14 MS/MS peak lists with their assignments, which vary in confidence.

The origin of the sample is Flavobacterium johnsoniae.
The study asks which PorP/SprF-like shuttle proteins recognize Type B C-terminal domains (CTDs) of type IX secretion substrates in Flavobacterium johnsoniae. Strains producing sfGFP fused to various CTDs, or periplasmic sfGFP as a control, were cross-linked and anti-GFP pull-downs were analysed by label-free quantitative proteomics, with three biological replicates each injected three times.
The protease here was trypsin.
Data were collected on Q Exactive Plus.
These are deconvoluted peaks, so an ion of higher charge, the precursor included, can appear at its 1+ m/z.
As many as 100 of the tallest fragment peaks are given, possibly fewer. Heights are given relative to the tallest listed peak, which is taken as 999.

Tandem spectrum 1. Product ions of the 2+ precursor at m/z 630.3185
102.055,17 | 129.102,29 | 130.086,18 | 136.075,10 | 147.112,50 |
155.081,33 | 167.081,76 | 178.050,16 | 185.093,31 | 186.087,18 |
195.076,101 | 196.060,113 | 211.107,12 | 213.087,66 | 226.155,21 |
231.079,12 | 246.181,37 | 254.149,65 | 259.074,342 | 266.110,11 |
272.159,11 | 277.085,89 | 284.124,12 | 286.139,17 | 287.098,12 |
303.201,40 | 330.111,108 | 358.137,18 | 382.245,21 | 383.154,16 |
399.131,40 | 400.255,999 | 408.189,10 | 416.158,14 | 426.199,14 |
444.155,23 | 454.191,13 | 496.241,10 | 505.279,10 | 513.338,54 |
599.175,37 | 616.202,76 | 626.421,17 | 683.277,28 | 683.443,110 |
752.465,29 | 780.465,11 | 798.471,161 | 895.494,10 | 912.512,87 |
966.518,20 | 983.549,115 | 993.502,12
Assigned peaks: 147.112 is y1+, 246.181 is y2+, 303.201 is y3+, 400.255 is y4+, 513.338 is y5+, 626.421 is y6+, 683.443 is y7+, 798.471 is y8+, 912.512 is y9+, 983.549 is y10+, 277.085 is b2+, 129.102 is y1-H2O+, 130.086 is y1-NH3+, 382.245 is y4-H2O+, 895.494 is y9-NH3+, 966.518 is y10-NH3+, 213.087 is b2-CH4SO+, 259.074 is b2-H2O+, 284.124 is b3-CH4SO+, 330.111 is b3-H2O+, 444.155 is b4-H2O+, 616.202 is b6-H2O+, 102.055 is a1+, 155.081 is PG internal, 186.087 is AN internal, 254.149 is PGV internal, 286.139 is N[Deamidated]GL internal, 287.098 is NN[Deamidated]G internal, 358.137 is ANN[Deamidated]G internal
Plausible peptides: {"EM[Oxidation]ANN[Deamidated]GLIPGVK": "99%"}
Monoisotopic mass: 1258.6227 Da; Precursor mass error: -0.2 ppm; Taxon: Flavobacterium johnsoniae

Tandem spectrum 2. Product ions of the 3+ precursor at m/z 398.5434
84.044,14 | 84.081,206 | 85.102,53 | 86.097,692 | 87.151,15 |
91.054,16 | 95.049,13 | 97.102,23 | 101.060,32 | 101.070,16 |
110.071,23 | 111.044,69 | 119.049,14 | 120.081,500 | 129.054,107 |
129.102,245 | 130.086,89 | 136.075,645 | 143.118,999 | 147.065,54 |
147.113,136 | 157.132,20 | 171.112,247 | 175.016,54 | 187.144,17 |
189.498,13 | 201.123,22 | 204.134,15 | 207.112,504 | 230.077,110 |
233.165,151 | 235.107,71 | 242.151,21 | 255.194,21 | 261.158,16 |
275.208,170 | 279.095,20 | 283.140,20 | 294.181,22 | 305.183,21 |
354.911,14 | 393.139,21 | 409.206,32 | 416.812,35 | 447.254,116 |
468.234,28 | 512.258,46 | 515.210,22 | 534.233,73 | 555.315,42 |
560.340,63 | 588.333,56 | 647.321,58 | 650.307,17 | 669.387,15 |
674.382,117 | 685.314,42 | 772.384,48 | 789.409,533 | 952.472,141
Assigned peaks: 147.113 is y1+, 275.208 is y2+, 447.254 is y4+, 560.340 is y5+, 674.382 is y6+, 789.409 is y7+, 952.472 is y8+, 512.258 is y9++, 171.112 is b2+, 242.151 is b3+, 129.102 is y1-H2O+, 130.086 is y1-NH3+, 772.384 is y7-NH3+, 143.118 is a2+, 207.112 is AY-CO internal, 230.077 is N[Deamidated]N internal, 235.107 is AY internal, 279.095 is YN[Deamidated] internal, 393.139 is YN[Deamidated]N internal, 84.081 is immonium K-NH3, 86.097 is immonium L/I, 136.075 is immonium Y
Plausible peptides: {"GLAYN[Deamidated]NIGDKK": "95%"}
Monoisotopic mass: 1192.6088 Da; Precursor mass error: -0.4 ppm; Taxon: Flavobacterium johnsoniae

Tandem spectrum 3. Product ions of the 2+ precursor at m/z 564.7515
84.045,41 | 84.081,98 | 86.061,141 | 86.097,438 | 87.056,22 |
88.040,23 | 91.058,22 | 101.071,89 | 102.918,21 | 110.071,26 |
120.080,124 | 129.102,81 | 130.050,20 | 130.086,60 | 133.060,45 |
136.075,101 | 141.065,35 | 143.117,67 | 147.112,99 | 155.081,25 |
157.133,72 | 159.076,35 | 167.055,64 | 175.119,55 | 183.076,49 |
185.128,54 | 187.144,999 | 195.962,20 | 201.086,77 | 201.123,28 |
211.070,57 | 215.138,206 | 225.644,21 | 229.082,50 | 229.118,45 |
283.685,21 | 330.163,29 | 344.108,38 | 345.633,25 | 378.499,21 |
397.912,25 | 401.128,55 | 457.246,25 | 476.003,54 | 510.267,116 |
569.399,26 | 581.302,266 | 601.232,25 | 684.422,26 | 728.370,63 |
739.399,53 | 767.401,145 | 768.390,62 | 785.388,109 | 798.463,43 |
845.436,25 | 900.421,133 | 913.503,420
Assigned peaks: 175.119 is y1+, 510.267 is y4+, 581.302 is y5+, 728.370 is y6+, 785.388 is y7+, 900.421 is y8+, 229.082 is b2+, 344.108 is b3+, 401.128 is b4+, 211.070 is b2-H2O+, 86.061 is a1+, 201.086 is a2+, 88.040 is immonium D, 120.080 is immonium F, 136.075 is immonium Y
Plausible peptides: {"[Acetyl]-ADDGFATAYR": "80%"}

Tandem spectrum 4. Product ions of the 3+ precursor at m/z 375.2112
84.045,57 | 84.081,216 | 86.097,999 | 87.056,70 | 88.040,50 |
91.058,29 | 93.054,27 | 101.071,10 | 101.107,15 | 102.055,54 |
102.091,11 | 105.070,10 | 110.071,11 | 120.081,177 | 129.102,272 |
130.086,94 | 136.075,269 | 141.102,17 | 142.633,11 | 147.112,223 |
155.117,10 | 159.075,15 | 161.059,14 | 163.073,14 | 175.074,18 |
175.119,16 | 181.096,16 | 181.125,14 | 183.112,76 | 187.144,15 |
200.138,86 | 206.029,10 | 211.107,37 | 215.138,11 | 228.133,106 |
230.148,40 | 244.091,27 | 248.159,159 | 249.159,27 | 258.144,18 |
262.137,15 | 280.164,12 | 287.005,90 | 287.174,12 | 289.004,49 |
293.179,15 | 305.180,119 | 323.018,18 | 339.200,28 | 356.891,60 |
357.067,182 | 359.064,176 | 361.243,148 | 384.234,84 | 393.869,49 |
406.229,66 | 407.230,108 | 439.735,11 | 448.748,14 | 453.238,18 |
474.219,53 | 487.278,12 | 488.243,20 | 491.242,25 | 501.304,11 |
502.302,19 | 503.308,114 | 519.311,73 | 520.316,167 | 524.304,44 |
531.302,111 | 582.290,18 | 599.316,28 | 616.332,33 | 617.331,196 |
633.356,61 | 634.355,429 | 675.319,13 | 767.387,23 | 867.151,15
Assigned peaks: 147.112 is y1+, 248.159 is y2+, 361.243 is y3+, 181.125 is y3++, 524.304 is y4+, 767.387 is y6+, 228.133 is b2+, 599.316 is b5+, 129.102 is y1-H2O+, 130.086 is y1-NH3+, 230.148 is y2-H2O+, 439.735 is y7-NH3++, 211.107 is b2-NH3+, 339.200 is b3-NH3+, 453.238 is b4-NH3+, 582.290 is b5-NH3+, 87.056 is a1+, 200.138 is a2+, 84.045 is immonium E-H2O, 84.081 is immonium K-NH3, 86.097 is immonium L/I, 101.107 is immonium K, 102.055 is immonium E, 136.075 is immonium Y
Plausible peptides: {"NLKNEYLTK picked at isotope +1": "99%"}
Monoisotopic mass: 1121.6081 Da

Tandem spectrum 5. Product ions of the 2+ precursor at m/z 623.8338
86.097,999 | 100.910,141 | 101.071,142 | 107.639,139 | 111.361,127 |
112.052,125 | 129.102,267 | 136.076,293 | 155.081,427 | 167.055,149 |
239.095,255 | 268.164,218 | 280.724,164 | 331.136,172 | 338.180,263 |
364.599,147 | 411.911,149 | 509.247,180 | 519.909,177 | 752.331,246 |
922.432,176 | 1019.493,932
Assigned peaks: 509.247 is y4+, 752.331 is y6+, 922.432 is y8+, 1019.493 is y9+, 155.081 is PG internal, 268.164 is LPG internal, 86.097 is immonium L/I, 101.071 is immonium Q, 136.076 is immonium Y
Plausible peptides: {"LLPGIQDGYNR picked at isotope +1": "85%"}
Monoisotopic mass: 1244.6513 Da

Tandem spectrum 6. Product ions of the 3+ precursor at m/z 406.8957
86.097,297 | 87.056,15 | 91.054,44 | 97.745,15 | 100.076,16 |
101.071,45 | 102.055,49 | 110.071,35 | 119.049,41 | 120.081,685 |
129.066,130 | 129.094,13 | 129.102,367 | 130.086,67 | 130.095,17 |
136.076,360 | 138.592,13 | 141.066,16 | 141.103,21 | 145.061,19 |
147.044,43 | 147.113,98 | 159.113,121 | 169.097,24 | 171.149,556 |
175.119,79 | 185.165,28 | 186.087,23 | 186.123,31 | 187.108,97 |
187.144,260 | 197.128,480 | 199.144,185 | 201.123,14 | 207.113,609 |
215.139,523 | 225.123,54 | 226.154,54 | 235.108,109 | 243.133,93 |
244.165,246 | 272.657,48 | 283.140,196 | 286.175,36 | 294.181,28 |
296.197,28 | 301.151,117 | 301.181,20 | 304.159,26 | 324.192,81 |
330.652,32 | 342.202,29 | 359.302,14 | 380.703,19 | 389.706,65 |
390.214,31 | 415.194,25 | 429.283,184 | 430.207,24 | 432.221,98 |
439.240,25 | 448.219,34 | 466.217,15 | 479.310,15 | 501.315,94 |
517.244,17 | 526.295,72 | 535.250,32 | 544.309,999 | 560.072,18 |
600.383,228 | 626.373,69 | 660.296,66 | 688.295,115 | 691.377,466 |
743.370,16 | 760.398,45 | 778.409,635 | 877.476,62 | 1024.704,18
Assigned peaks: 147.113 is y1+, 244.165 is y2+, 429.283 is y4+, 544.309 is y5+, 272.657 is y5++, 691.377 is y6+, 778.409 is y7+, 389.706 is y7++, 877.476 is y8+, 439.240 is y8++, 243.133 is b2+, 342.202 is b3+, 129.102 is y1-H2O+, 130.086 is y1-NH3+, 226.154 is y2-H2O+, 760.398 is y7-H2O+, 380.703 is y7-H2O++, 225.123 is b2-H2O+, 324.192 is b3-H2O+, 102.055 is a1+, 215.139 is a2+, 159.113 is VS-CO internal, 169.097 is VS-H2O internal, 171.149 is VV-CO internal, 186.123 is GK internal, 187.108 is VS internal, 199.144 is VV internal, 207.113 is SF-CO internal, 235.108 is SF internal, 286.175 is VVS internal, 301.151 is N[Deamidated]GK internal, 448.219 is FN[Deamidated]GK internal, 86.097 is immonium L/I, 120.081 is immonium F
Plausible peptides: {"EIVVSFN[Deamidated]GKPK": "99%"}
Monoisotopic mass: 1217.6656 Da; Precursor mass error: -0.3 ppm; Taxon: Flavobacterium johnsoniae

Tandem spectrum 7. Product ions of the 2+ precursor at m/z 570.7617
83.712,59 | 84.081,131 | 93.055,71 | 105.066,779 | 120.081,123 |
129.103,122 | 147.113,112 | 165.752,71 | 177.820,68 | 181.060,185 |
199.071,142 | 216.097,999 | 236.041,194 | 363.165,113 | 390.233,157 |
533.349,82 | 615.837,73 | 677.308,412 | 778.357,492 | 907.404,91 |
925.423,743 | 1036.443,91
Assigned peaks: 147.113 is y1+, 390.233 is y4+, 677.308 is y7+, 778.357 is y8+, 925.423 is y9+, 216.097 is b2+, 363.165 is b3+, 129.103 is y1-H2O+, 199.071 is b2-NH3+, 84.081 is immonium K-NH3, 120.081 is immonium F
Plausible peptides: {"SQFTGDDTAAK": "99%"}
Monoisotopic mass: 1139.5095 Da; Precursor mass error: -0.6 ppm; Taxon: Flavobacterium johnsoniae

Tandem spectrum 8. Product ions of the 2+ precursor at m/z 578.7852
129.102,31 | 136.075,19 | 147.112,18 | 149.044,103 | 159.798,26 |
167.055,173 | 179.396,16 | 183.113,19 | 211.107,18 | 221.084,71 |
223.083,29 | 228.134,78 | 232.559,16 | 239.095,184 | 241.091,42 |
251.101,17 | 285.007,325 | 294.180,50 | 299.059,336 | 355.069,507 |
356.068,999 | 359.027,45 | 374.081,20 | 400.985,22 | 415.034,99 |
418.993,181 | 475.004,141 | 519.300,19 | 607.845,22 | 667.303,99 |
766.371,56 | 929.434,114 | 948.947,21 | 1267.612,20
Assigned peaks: 147.112 is y1+, 667.303 is y5+, 766.371 is y6+, 929.434 is y7+, 228.134 is b2+, 129.102 is y1-H2O+, 211.107 is b2-NH3+, 136.075 is immonium Y
Plausible peptides: {"LNYVN[Deamidated]QNYK": "45%", "LNYVNQ[Deamidated]NYK": "20%", "LNYVNQN[Deamidated]YK": "20%"}
The fragments leave the site open.
Taxon: Flavobacterium johnsoniae

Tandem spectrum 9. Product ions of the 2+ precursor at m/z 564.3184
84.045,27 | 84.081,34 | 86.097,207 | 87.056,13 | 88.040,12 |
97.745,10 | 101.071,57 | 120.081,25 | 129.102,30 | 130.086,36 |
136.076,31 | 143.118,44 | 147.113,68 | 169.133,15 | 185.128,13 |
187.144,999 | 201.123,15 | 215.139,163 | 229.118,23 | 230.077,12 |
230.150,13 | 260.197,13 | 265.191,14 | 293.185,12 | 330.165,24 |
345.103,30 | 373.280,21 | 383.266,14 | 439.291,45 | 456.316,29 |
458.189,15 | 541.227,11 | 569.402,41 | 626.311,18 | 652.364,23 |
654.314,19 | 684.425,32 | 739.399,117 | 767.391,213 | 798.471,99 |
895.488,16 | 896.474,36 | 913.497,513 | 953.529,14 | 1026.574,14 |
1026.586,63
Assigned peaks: 147.113 is y1+, 260.197 is y2+, 798.471 is y7+, 229.118 is b2+, 330.165 is b3+, 739.399 is b7+, 129.102 is y1-H2O+, 130.086 is y1-NH3+, 201.123 is a2+, 84.045 is immonium E-H2O, 84.081 is immonium K-NH3, 86.097 is immonium L/I, 101.071 is immonium Q
Plausible peptides: {"Q[Deamidated]VTIPQAEIK": "55%"}

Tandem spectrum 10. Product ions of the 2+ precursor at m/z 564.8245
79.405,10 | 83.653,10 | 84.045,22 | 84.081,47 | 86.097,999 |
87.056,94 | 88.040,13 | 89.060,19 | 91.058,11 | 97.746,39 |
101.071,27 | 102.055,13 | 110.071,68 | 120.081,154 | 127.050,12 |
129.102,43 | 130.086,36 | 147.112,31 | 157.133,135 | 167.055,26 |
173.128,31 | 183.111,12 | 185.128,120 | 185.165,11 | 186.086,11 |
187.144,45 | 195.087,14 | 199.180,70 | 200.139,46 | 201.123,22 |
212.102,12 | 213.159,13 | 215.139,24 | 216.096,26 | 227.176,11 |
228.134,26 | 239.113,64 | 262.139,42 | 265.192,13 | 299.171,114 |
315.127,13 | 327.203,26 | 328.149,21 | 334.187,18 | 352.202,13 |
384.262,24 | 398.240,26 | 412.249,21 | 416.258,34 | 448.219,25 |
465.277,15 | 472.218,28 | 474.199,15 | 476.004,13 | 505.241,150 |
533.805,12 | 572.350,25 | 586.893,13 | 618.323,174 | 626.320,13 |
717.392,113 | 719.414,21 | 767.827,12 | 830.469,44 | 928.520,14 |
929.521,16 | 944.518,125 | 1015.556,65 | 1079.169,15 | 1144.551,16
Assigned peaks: 147.112 is y1+, 262.139 is y2+, 448.219 is y3+, 505.241 is y4+, 618.323 is y5+, 717.392 is y6+, 830.469 is y7+, 944.518 is y8+, 1015.556 is y9+, 185.128 is b2+, 299.171 is b3+, 129.102 is y1-H2O+, 130.086 is y1-NH3+, 157.133 is a2+, 185.165 is LV-CO internal, 186.086 is AN internal, 200.139 is NL-CO internal, 213.159 is LV internal, 228.134 is NL internal, 327.203 is NLV internal, 398.240 is ANLV internal, 472.218 is IGWD internal, 84.081 is immonium K-NH3, 86.097 is immonium L/I, 87.056 is immonium N, 88.040 is immonium D
Plausible peptides: {"IANLVIGWDK": "99%"}
Monoisotopic mass: 1127.6339 Da; Precursor mass error: +0.5 ppm; Taxon: Flavobacterium johnsoniae

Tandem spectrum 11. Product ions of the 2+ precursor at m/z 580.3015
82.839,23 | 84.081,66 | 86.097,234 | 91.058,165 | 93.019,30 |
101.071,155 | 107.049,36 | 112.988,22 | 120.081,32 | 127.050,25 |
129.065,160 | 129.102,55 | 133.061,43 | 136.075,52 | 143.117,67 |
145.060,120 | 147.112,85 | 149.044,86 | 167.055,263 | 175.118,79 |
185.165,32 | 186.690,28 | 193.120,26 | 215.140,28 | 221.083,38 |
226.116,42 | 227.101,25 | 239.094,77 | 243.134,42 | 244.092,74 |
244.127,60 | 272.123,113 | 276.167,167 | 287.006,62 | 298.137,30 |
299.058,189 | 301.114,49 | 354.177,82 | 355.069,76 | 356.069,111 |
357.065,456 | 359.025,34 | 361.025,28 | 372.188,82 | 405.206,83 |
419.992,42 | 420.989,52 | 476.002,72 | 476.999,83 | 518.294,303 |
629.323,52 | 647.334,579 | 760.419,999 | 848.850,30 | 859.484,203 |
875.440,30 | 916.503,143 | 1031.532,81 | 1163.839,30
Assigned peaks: 175.118 is y1+, 276.167 is y2+, 405.206 is y3+, 518.294 is y4+, 647.334 is y5+, 760.419 is y6+, 859.484 is y7+, 916.503 is y8+, 1031.532 is y9+, 129.065 is b2+, 244.092 is b3+, 301.114 is b4+, 629.323 is y5-H2O+, 101.071 is a2+, 215.140 is IE-CO internal, 243.134 is IE internal, 272.123 is N[Deamidated]GV internal, 86.097 is immonium L/I
Plausible peptides: {"GAN[Deamidated]GVIEIETR": "99%"}
Monoisotopic mass: 1158.5881 Da; Precursor mass error: +0.3 ppm; Taxon: Flavobacterium johnsoniae

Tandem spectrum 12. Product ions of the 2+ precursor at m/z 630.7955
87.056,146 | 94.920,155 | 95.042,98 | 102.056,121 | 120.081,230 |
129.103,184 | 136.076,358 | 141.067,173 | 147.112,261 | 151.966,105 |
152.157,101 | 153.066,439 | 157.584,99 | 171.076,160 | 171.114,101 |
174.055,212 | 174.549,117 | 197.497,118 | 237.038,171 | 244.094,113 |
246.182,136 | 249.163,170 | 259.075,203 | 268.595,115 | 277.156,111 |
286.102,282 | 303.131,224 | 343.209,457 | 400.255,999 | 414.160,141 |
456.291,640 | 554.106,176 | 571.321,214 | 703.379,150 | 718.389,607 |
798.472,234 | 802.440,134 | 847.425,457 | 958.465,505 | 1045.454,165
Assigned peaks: 343.209 is y3+, 456.291 is y4+, 571.321 is y5+, 718.389 is y6+, 847.425 is y7+, 171.076 is b2+, 286.102 is b3+, 414.160 is b4+, 277.156 is y5-H2O++, 958.465 is y8-NH3+, 153.066 is b2-H2O+, 244.094 is DQ internal, 102.056 is immonium E, 120.081 is immonium F
Plausible peptides: {"[Acetyl]-AGDQEFDLPAR": "85%"}
Monoisotopic mass: 1259.5782 Da; Precursor mass error: -1.4 ppm; Taxon: Flavobacterium johnsoniae

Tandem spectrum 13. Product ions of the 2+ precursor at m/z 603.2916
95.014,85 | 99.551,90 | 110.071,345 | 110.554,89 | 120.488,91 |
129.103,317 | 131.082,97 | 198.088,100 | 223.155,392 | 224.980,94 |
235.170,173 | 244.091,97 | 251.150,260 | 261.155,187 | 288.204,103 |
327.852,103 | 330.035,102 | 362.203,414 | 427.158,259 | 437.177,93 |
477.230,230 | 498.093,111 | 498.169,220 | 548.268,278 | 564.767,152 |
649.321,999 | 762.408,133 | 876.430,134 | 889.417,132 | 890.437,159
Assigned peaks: 261.155 is y2+, 362.203 is y3+, 477.230 is y4+, 548.268 is y5+, 649.321 is y6+, 762.408 is y7+, 876.430 is y8+, 129.103 is y1-H2O+, 198.088 is b3-H2O+, 427.158 is b5-NH3+, 131.082 is a2+
Plausible peptides: {"ASGNNITAN[Deamidated]TNK": "98%"}
Monoisotopic mass: 1204.5684 Da; Precursor mass error: +0.2 ppm; Taxon: Flavobacterium johnsoniae

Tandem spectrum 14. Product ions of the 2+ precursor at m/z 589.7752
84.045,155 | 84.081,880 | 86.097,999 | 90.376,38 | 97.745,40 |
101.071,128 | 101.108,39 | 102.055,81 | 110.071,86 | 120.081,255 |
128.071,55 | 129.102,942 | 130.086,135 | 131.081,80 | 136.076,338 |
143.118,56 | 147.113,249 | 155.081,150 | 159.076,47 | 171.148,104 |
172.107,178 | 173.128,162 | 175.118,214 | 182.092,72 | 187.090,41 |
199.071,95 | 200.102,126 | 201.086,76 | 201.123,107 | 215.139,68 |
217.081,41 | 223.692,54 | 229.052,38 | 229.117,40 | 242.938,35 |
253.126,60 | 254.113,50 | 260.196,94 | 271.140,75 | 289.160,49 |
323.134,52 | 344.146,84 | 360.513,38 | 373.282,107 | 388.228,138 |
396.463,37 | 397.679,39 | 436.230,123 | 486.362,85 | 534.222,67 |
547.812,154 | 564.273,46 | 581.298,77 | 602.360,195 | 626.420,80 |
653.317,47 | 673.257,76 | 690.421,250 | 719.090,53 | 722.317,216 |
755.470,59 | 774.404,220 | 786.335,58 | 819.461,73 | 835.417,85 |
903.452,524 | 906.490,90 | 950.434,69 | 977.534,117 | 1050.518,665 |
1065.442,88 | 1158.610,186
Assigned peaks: 175.118 is y1+, 436.230 is y3+, 722.317 is y6+, 835.417 is y7+, 950.434 is y8+, 1065.442 is y9+, 229.117 is b2+, 344.146 is b3+, 534.222 is y4-NH3+, 201.123 is a2+, 86.097 is immonium L/I, 120.081 is immonium F
Plausible peptides: {"IDDLGNN[Deamidated]NFR": "60%", "IDDLGN[Deamidated]NNFR": "10%"}
The fragments leave the site open.